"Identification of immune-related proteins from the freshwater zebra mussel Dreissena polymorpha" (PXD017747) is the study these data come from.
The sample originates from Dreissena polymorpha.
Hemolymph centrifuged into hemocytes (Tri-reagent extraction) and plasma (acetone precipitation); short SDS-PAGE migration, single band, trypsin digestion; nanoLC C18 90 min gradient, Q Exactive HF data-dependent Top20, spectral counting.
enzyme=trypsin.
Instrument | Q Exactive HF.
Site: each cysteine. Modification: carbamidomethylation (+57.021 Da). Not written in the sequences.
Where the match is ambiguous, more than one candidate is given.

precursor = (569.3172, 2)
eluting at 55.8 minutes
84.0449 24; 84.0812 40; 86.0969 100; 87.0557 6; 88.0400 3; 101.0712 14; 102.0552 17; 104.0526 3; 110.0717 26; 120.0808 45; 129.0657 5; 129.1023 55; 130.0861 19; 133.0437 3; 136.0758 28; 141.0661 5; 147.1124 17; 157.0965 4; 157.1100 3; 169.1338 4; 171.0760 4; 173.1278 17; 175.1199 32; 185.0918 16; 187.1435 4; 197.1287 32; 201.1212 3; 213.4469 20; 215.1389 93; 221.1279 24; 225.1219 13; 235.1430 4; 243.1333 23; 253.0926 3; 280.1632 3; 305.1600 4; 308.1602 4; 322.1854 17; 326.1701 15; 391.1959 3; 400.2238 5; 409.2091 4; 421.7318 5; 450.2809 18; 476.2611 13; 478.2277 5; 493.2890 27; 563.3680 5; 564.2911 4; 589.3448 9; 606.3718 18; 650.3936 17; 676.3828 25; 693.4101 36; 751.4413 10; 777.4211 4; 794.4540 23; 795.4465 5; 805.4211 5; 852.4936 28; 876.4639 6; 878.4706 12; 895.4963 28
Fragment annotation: y_1 +R = 175.1199; y_2 +F = 322.1854; y_3 +K[+43.0058] = 493.2890; y_4 +I = 606.3718; y_5 +S = 693.4101; y_6 +T = 794.4540; y_7 +T = 895.4963; b_2 +EL = 243.1333; y_1-H2O = 157.1100; y_2-NH3 = 305.1600; y_3-NH3 = 476.2611; y_4-NH3 = 589.3448; y_5-NH3 = 676.3828; y_6-NH3 = 777.4211; y_7-NH3 = 878.4706; b_2-H2O = 225.1219; b_3-H2O = 326.1701; a_1 = 102.0552; a_2 = 215.1389; E-H2O immonium = 84.0449; L/I immonium = 86.0969; F immonium = 120.0808
Best candidate: ELTTSIK[+43.0058]FR (0.90)
Elemental formula: C50H84N14O16